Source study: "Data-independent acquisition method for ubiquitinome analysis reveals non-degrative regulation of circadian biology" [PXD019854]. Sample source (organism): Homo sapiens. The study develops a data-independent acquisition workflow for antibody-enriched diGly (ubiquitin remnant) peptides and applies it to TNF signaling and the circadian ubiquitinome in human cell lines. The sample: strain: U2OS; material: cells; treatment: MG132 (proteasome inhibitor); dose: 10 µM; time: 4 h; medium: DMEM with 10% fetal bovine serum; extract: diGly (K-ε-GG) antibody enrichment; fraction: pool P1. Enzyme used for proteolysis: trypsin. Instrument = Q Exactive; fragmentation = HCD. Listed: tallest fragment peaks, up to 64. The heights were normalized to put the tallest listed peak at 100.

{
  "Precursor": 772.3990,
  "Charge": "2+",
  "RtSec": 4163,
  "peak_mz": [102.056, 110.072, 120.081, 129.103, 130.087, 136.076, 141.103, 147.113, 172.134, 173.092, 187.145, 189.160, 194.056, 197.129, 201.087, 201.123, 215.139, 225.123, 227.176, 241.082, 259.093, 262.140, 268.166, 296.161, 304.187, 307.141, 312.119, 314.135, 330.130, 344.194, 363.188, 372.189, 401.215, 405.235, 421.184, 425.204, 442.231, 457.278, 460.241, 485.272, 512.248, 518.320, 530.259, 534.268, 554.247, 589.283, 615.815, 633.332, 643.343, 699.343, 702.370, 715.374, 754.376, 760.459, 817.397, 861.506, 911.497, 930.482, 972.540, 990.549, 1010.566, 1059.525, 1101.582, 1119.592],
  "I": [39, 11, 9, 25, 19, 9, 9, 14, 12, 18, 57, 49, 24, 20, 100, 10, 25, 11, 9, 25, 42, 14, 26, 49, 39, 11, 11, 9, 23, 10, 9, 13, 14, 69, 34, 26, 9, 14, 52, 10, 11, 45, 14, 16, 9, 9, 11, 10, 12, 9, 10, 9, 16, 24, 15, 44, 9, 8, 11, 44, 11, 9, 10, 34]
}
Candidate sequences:
- K[GG]EIEIDIEPTDK | 0.99
Elemental formula: C66H110N16O26 | Precursor error: +3.7 ppm | Share of listed intensity explained: 23% | Cleavages seen: 10 of 11 | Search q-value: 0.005 | Protein: Ubiquitin-like protein NEDD8 (NEDD8, Q15843) | Position in protein: 11-22 | Species: Homo sapiens | Observed mass: 1542.783 Da | Order not fixed by the main ion series: K1-E2
Matched peaks:
102.056	E immonium
129.103	y1-H2O
130.087	y1-NH3
147.113	y1
262.140	y2
344.194	a2
363.188	y3
372.189	b2
442.231	y4-H2O
457.278	a3
460.241	y4
485.272	b3
530.259	y9++
534.268	b8-NH3++
589.283	y5
699.343	b11++
702.370	y6
817.397	y7
930.482	y8
1059.525	y9